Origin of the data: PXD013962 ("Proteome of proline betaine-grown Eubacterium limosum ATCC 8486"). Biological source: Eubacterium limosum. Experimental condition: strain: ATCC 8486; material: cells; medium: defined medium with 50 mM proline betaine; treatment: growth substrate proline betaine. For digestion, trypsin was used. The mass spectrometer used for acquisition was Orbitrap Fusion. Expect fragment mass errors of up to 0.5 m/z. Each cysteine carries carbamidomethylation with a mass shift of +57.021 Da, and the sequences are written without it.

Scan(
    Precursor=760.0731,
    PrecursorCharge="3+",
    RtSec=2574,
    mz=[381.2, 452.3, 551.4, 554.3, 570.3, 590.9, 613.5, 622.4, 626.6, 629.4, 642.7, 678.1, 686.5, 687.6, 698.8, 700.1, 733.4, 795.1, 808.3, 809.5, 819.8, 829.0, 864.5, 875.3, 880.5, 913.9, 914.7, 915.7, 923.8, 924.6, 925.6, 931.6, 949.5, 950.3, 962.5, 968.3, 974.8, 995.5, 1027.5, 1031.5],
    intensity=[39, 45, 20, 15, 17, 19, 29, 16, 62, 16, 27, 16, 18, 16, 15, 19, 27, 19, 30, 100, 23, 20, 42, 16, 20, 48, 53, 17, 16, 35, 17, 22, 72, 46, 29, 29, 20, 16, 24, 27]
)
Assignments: 381.2 is y3 +YAK, 452.3 is y4 +A, 551.4 is y5 +V, 622.4 is y6 +A, 880.5 is y8 +EE, 1027.5 is y9 +F, 642.7 is y12++ +QGA, 678.1 is y13++ +A, 962.5 is y19++, 570.3 is b6, 924.6 is b10, 995.5 is b11 +A, 590.9 is b13++ +QG, 626.6 is b14++ +A, 700.1 is b15++ +F, 829.0 is b17++ +EE, 864.5 is b18++ +A, 913.9 is b19++ +V, 949.5 is b20++ +A, 1031.5 is b21++ +Y, 733.4 is y7-H2O, 925.6 is b10 isotope
Possible peptides:
1. IGIASQALGIAQGAFEEAVAYAK [confident, 99%]
Modifications: none
Precursor mass error: -1.3 ppm
Cleavages seen: 12 of 22
Residues the ladder does not order: I1-A4, S5-Q6, A7-I10, Q12-G13, A22-K23